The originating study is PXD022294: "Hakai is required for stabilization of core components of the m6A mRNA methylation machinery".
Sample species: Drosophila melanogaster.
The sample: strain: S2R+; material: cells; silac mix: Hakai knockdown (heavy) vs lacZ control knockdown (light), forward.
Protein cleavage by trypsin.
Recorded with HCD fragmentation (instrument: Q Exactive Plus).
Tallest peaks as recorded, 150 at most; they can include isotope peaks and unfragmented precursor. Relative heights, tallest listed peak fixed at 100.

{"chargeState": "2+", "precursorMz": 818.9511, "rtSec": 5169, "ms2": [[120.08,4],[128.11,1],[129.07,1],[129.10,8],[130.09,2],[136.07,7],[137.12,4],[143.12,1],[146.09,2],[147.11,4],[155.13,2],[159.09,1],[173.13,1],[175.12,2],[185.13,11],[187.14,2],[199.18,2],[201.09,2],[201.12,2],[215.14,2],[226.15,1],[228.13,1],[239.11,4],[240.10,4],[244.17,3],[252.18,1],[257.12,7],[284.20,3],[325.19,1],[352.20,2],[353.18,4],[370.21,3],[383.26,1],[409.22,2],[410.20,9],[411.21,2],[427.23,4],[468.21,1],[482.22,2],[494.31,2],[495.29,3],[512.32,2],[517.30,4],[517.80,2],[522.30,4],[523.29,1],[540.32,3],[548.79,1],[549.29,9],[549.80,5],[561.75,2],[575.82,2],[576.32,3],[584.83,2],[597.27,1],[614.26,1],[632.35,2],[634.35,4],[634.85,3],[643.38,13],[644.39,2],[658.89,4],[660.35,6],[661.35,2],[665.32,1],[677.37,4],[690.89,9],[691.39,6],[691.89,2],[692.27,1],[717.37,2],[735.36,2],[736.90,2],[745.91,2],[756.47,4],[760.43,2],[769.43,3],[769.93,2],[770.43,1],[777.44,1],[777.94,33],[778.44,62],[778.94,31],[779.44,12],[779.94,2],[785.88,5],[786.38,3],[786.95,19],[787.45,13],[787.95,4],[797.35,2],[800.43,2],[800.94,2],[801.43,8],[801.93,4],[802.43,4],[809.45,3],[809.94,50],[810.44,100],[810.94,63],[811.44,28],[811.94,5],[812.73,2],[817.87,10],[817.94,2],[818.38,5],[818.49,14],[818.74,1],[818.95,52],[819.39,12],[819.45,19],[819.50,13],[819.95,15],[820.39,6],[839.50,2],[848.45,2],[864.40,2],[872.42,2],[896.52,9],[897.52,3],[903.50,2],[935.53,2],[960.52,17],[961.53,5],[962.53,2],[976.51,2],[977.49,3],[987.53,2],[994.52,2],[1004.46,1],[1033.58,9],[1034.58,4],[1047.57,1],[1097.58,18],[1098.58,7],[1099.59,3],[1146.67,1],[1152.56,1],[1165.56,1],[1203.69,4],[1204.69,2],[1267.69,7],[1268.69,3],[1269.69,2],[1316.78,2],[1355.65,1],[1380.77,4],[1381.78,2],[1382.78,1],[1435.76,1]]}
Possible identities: {"QQLGIHGM[Oxidation]LPYVVR[Label:13C(6)15N(4)]": "very high, 99%"}
PTMs: oxidation on M8 and a heavy SILAC label on R14
Molecular formula: C67[13C]6H119N17[15N]4O19S
Precursor error: +5.0 ppm
Share of listed intensity explained: 65%
Cleavages seen: 11 of 13
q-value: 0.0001
Order not fixed by the main ion series: P10-Y11
Marked peaks: precursor-NH3²⁺ (810.44), precursor-NH3²⁺ isotope (810.94), precursor²⁺ (818.95), precursor-H2O²⁺ (809.94), precursor-NH3²⁺ 2nd isotope (811.44), precursor-CH4SO²⁺ (786.95), precursor²⁺ isotope (819.45), y9 (1097.58), y8 (960.52), precursor²⁺ 2nd isotope (819.95), y5 (643.38), precursor-CH4SO²⁺ isotope (787.45), y1 (185.13), y9²⁺ (549.29), y12²⁺ (690.89), y9-CH4SO (1033.58), b4-NH3 (410.20), y8-CH4SO (896.52), b2 (257.12), Imm-Y (136.07), y11 (1267.69), y9 isotope (1098.58), b6-NH3 (660.35), y12²⁺ isotope (691.39), precursor-NH3²⁺ 3rd isotope (811.94), y8 isotope (961.53), y9²⁺ isotope (549.80), b2-NH3 (240.10), precursor-CH4SO²⁺ 2nd isotope (787.95), y11²⁺ (634.35), b6 (677.37), y9-CH4SO²⁺ (517.30), y9-CH4SO isotope (1034.58), b2-H2O (239.11), b5-H2O (522.30), y12 (1380.77), b3-NH3 (353.18), y12-CH4SO²⁺ (658.89), y11-CH4SO (1203.69), y6 (756.47), b4 (427.23), b5 (540.32), y2 (284.20), b9-NH3 (977.49), b3 (370.21), y11²⁺ isotope (634.85), y8-CH4SO isotope (897.52), y11 isotope (1268.69), y9 2nd isotope (1099.59), y7 (903.50), y5 isotope (644.39), b4-H2O (409.22), y12 isotope (1381.78), b3-H2O (352.20), y8 2nd isotope (962.53), y12²⁺ 2nd isotope (691.89), b9-H2O (976.51), y9-CH4SO²⁺ isotope (517.80), b6-NH3 isotope (661.35), y11 2nd isotope (1269.69), a5 (512.32), b8-NH3 (864.40), y7-CH4SO (839.50), y12-CH4SO (1316.78), b7-NH3 (717.37), b4-NH3 isotope (411.21), y11-CH4SO isotope (1204.69), b9 (994.52), y3 (383.26), b5-NH3 (523.29), y10-CH4SO (1146.67), y12 2nd isotope (1382.78)